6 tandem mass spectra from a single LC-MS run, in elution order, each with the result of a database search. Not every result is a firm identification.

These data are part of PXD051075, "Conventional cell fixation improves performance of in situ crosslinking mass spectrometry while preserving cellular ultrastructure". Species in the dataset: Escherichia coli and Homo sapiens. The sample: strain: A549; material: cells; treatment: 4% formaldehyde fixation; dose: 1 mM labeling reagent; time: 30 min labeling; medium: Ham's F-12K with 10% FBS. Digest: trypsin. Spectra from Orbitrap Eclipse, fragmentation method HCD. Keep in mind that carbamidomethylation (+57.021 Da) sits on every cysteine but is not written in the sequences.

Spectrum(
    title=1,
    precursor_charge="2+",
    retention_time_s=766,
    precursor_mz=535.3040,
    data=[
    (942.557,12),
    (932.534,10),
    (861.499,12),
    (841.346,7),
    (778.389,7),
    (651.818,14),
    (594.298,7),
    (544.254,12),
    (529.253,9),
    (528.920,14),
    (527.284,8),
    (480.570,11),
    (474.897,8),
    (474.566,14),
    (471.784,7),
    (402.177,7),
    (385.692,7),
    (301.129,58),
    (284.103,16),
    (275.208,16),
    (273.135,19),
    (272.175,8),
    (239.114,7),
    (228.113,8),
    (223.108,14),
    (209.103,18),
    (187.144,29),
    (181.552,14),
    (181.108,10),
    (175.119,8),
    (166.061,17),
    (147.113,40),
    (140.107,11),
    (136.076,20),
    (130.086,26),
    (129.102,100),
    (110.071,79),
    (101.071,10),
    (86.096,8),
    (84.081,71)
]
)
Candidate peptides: {"HATLQK[Propionyl]STK": 0.40}
Neutral mass: 1068.593 Da
Peak labels: 129.102 [y1-18]; 110.071 [imm(H)]; 84.081 [imm(K-17)]; 147.113 [y1]; 130.086 [y1-17]; 209.103 [b2]; 861.499 [y7]; 101.071 [imm(Q)]; 932.534 [y8]; 181.108 [a2]; 86.096 [imm(L/I)]

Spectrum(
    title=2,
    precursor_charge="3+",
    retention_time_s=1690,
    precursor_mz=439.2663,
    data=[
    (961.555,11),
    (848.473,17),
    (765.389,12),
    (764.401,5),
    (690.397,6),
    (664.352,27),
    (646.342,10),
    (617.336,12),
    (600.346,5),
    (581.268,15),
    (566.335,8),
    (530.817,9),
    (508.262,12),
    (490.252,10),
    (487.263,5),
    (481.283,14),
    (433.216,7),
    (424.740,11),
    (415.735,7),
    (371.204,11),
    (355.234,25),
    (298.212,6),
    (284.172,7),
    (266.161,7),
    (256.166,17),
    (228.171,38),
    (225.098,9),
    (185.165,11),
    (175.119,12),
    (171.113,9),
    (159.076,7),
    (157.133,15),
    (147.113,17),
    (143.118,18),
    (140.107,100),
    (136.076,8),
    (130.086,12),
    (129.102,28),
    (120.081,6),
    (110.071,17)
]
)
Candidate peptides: {"K[Propionyl]AVLK[Propionyl]GVHSHK": 0.85}
Modified residues: propionylation on K1 and propionylation on K5 | Neutral mass: 1314.777 Da | Residues whose order the peaks leave open: G6-V7
Peak labels: 228.171 [a2]; 129.102 [y1-18]; 664.352 [y6]; 355.234 [b3]; 143.118 [internal AV-28]; 848.473 [y7]; 110.071 [imm(H)]; 256.166 [b2]; 147.113 [y1]; 157.133 [a1]; 481.283 [y8^2]; 130.086 [y1-17]; 508.262 [y4]; 424.740 [y7^2]; 371.204 [y3]; 961.555 [y8]; 646.342 [y6-18]; 490.252 [y4-18]; 171.113 [internal AV]; 225.098 [internal HS]; 530.817 [y9^2]; 566.335 [y10^2]; 266.161 [y2-18]; 415.735 [y7-18^2]; 284.172 [y2]; 298.212 [internal LK[Propionyl]]

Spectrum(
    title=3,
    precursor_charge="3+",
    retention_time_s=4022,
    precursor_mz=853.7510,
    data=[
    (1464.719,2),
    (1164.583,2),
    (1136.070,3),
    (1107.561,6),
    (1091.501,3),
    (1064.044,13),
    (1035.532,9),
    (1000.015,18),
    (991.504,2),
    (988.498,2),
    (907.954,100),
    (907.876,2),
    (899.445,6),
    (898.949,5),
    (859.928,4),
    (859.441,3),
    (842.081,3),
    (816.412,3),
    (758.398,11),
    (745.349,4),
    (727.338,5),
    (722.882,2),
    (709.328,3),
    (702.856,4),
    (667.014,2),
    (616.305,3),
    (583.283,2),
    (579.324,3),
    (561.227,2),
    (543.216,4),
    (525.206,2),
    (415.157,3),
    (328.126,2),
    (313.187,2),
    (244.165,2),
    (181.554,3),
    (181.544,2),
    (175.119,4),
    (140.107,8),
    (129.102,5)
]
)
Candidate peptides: {"GSSGGSGAK[Propionyl]PSDAASEAARPATSTLNR": 0.40}
Neutral mass: 2558.231 Da
Peak labels: 907.954 [y18^2]; 1000.015 [y19^2]; 1064.044 [y21^2]; 758.398 [y15^2]; 1035.532 [y20^2]; 899.445 [y18-17^2]; 1107.561 [y22^2]; 898.949 [y18-18^2]; 727.338 [b9-18]; 175.119 [y1]; 543.216 [b8-18]; 745.349 [b9]; 415.157 [b6-18]; 579.324 [y11^2]; 1136.070 [y23^2]; 561.227 [b8]; 991.504 [y19-17^2]; 722.882 [y14^2]; 1164.583 [y24^2]; 313.187 [internal GAK[Propionyl]]; 328.126 [b5-18]

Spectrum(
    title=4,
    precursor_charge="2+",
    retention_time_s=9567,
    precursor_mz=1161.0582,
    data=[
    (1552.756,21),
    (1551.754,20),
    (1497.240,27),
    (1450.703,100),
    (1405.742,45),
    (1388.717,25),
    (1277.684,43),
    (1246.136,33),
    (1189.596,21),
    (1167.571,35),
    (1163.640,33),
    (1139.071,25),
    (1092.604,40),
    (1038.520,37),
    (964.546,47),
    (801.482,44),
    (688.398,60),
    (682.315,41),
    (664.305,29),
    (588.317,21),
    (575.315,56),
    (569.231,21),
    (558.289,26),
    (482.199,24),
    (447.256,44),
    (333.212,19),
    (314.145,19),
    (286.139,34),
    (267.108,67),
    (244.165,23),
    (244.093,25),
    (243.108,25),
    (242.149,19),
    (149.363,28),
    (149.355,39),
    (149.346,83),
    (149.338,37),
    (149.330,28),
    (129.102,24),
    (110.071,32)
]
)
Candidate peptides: {"DGLLENQTPEFFQDVCK[Propionyl]PK": 0.40}
Neutral mass: 2320.102 Da
Peak labels: 1450.703 [y11]; 286.139 [b3]; 129.102 [y1-18]; 244.165 [y2]; 588.317 [y4]; 1552.756 [y12 13C]; 1551.754 [y12]

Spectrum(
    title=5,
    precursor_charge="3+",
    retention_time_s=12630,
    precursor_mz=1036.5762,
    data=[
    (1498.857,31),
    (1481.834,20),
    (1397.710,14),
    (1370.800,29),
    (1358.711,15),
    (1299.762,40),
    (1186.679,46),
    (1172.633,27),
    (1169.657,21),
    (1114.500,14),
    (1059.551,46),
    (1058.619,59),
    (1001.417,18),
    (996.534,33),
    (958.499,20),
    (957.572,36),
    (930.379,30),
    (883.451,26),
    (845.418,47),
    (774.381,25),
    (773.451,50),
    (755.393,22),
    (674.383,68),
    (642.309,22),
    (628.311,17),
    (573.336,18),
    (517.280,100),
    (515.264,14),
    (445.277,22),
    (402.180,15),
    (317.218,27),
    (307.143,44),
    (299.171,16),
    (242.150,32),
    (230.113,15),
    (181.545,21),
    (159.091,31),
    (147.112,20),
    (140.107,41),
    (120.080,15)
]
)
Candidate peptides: {"AALQEELQLCK[Propionyl]GLVQALQTK[Propionyl]VTQQGLK": 0.90}
Modified residues: propionylation on K11 and propionylation on K20 | Neutral mass: 3106.707 Da | Residues whose order the peaks leave open: A1-E6, C10-G12, L13-V14, G25-L26
Peak labels: 674.383 [y6]; 1058.619 [y9]; 773.451 [y7]; 1186.679 [y10]; 1299.762 [y11]; 957.572 [y8]; 996.534 [b9]; 242.150 [internal LQ]; 1498.857 [y13]; 1370.800 [y12]; 317.218 [y3]; 883.451 [b8]; 755.393 [b7]; 445.277 [y4]; 642.309 [b6]; 1169.657 [y10-17]; 147.112 [y1]; 1481.834 [y13-17]; 573.336 [y5]; 299.171 [internal VQA]; 402.180 [internal QLC]; 230.113 [internal QT]; 1397.710 [b12]; 515.264 [internal LQLC]

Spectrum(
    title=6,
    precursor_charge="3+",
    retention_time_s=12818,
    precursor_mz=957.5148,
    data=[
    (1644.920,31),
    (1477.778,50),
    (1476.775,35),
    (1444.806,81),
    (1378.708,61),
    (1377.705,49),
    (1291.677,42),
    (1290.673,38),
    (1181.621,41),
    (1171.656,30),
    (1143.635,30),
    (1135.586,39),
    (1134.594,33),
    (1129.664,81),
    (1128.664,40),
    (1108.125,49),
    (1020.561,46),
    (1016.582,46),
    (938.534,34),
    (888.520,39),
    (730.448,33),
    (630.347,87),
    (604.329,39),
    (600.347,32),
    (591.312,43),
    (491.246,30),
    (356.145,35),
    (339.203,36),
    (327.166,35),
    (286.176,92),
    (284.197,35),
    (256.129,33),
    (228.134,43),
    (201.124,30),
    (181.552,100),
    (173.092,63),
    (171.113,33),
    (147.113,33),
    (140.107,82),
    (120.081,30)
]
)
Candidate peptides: {"VK[Propionyl]AEVQNLGGELVVSGVDSAMSLIQAAK with an M+1 precursor": 0.40}
Neutral mass: 2869.523 Da (M+1 peak)
Peak labels: 286.176 [internal VVS]; 1378.708 [y14 13C]; 1477.778 [y15 13C]; 1377.705 [y14]; 591.312 [b11^2]; 228.134 [internal LGG]; 1291.677 [y13 13C]; 1181.621 [b11]; 1135.586 [y23-17^2]; 1290.673 [y13]; 1476.775 [y15]; 284.197 [b2]; 938.534 [b8]; 1134.594 [y11]; 147.113 [y1]; 730.448 [y7]; 201.124 [y2-17]